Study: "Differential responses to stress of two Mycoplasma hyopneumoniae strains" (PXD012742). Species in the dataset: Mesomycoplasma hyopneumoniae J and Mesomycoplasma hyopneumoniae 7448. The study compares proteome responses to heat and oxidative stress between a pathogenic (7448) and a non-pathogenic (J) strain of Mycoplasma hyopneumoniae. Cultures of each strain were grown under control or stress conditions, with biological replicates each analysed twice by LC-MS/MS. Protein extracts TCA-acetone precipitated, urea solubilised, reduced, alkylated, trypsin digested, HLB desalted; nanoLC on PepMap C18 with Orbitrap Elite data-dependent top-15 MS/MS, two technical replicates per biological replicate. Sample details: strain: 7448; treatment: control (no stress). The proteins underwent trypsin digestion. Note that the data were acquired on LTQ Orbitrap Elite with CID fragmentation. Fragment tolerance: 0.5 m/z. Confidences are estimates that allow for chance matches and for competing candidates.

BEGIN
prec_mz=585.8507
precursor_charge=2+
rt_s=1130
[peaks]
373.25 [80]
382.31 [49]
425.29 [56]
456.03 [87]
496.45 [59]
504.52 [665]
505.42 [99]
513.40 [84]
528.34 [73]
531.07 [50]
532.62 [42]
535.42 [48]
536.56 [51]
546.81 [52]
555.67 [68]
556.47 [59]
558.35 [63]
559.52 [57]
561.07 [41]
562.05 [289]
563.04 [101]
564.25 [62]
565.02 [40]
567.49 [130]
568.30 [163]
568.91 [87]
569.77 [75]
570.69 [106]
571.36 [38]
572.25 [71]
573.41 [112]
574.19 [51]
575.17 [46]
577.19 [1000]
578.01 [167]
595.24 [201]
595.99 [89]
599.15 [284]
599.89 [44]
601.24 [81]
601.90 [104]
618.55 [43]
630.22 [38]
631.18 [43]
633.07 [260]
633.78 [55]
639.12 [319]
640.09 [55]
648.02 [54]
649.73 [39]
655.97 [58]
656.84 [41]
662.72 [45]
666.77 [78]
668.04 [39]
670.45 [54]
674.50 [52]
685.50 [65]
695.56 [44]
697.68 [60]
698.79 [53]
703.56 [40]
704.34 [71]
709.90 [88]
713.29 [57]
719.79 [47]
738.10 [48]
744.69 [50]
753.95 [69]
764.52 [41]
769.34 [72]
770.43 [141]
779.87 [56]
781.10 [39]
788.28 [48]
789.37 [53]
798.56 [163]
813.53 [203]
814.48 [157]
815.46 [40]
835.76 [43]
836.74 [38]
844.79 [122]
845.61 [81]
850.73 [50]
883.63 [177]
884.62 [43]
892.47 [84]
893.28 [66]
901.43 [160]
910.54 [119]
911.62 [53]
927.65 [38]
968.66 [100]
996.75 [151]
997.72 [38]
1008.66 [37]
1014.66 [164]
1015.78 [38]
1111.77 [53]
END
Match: RSELINGLIR
Estimated confidence: high, 99%
Next best: none close
Mods: none; Intensity explained: 23%; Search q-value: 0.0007; Precursor neutral mass: 1169.687 Da
Fragment assignments: 373.25 (b3), 577.19 (parent-H2O 2+), 713.29 (b6), 770.43 (b7), 798.56 (y7), 883.63 (b8), 884.62 (b8 isotope), 910.54 (y8-NH3), 911.62 (y8-NH3 isotope), 927.65 (y8), 996.75 (b9), 1014.66 (y9), 1015.78 (y9 isotope)